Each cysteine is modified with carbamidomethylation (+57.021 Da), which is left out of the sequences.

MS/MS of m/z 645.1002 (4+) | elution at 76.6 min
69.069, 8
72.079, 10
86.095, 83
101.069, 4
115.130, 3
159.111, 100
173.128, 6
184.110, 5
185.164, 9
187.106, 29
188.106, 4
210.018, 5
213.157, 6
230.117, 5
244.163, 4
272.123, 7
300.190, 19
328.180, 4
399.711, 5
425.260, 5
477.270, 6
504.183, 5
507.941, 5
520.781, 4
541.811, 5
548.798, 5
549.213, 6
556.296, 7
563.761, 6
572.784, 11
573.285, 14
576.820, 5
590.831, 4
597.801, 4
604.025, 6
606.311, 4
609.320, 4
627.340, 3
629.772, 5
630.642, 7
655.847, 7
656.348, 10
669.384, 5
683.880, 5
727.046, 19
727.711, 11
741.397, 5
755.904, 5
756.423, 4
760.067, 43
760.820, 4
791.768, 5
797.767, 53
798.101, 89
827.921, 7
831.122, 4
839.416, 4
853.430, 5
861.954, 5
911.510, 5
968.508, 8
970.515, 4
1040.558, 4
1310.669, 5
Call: SVLVDRPVGGSSIVDGQIELMLHR (99%)
PTMs: none
Elemental formula: C111H189N33O35S
Calculated monoisotopic mass: 2576.3745 Da
Precursor mass error: -1.1 ppm
Bonds covered: 13 of 23
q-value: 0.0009
Source protein: Lysosomal alpha-mannosidase (L484_008686, W9R0K3)
Residues: 669-692
Termini: one end was not made by the enzyme
Fragment assignments:
a2	159.11
y22+++ isotope	798.10
imm(L/I)	86.10
y22+++	797.77
y21+++	760.07
b2	187.11
b3	300.19
y20+++	727.05
imm(V)	72.08
y11++ isotope	656.35
VL-CO internal	185.16
y4	556.30
y11++	655.85
VDG internal	272.12
y15++	827.92
VL internal	213.16
b14++	683.88
y5	669.38
y7	911.51
y13++	755.90
y3	425.26
y11	1310.67
y9++	548.80
y6++	399.71
b15++	741.40
imm(Q)	101.07
y10++	606.31
y10-NH3++	597.80

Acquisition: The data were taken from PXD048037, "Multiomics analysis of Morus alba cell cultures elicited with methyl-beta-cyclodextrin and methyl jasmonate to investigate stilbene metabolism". The sample was obtained from Morus alba. Sample details: material: suspension culture cells; extract: total protein, phenol extraction, tryptic digest. Enzymatic digestion was performed using trypsin. The measurements used 6550 iFunnel Q-TOF LC/MS as the mass spectrometer and CID for fragmentation.